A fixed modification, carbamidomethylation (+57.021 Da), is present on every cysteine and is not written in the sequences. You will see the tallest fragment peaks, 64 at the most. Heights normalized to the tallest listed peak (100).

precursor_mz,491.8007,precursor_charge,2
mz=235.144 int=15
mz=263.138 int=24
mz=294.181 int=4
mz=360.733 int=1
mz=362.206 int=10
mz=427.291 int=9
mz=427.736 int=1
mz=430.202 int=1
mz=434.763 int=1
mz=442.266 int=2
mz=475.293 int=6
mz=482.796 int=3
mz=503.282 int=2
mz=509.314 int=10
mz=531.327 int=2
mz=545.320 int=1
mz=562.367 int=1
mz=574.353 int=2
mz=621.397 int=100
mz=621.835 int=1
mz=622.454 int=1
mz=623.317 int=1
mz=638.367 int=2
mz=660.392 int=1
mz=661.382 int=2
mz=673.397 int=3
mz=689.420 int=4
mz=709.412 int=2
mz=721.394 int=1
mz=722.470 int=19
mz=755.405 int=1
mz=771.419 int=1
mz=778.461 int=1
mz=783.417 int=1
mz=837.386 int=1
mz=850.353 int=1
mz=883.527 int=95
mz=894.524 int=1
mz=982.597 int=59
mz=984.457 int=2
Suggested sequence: VYVLK[+86.0368]FK (0.90)
Mods: hydroxyisobutyrylation on K5
Bonds covered: 5 of 6
Order taken from the database: F6-K7
Matched peaks: 294.181 = y(2), 621.397 = y(4), 360.733 = y(5)++, 883.527 = y(6), 442.266 = y(6)++, 263.138 = b(2), 362.206 = b(3), 475.293 = b(4), 689.420 = b(5), 235.144 = a(2), 482.796 = p-H2O++, 982.597 = p, 427.291 = internal VLK[+86.0368]

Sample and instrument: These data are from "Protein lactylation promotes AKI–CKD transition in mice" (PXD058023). The origin of the sample is Mus musculus. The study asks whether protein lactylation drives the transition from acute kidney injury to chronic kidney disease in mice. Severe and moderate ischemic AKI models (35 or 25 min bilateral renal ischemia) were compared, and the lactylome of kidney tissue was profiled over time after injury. The proteins were cleaved with trypsin. Note that the instrument was timsTOF Pro. Note that fragments of known charge are reported as if singly charged.